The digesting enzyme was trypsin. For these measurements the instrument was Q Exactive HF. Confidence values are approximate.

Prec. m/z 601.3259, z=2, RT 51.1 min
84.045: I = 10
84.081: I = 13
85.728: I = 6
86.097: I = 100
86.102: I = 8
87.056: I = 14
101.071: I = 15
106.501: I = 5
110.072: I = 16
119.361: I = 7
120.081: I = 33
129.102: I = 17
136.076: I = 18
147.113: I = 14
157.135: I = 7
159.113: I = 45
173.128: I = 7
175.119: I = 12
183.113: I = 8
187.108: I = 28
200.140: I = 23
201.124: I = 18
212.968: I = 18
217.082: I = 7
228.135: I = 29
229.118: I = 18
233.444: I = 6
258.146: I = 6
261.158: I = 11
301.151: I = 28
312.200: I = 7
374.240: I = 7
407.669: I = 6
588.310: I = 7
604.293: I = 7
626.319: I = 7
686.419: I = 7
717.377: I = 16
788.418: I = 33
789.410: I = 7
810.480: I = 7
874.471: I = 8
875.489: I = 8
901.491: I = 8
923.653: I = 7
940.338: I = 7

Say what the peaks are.
147.113 y1 +K, 261.158 y2 +N, 374.240 y3 +L, 604.293 y5 +DD, 717.377 y6 +I, 788.418 y7 +A, 901.491 y8 +L, 187.108 b2 +SV, 301.151 b3 +N, 129.102 y1-H2O, 159.113 a2, 200.140 NL-CO internal, 201.124 ID-CO internal, 228.135 NL internal, 229.118 ID internal, 84.081 immonium K-NH3, 86.097 immonium L/I, 87.056 immonium N

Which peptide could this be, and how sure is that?
SVNLAIDDLNK, 99%

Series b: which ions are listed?
b2 and b3.

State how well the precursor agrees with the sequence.
Against the calculated m/z of 601.3248, the error is +1.9 ppm.

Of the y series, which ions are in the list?
y1, y2, y3, y5, y6, y7 and y8.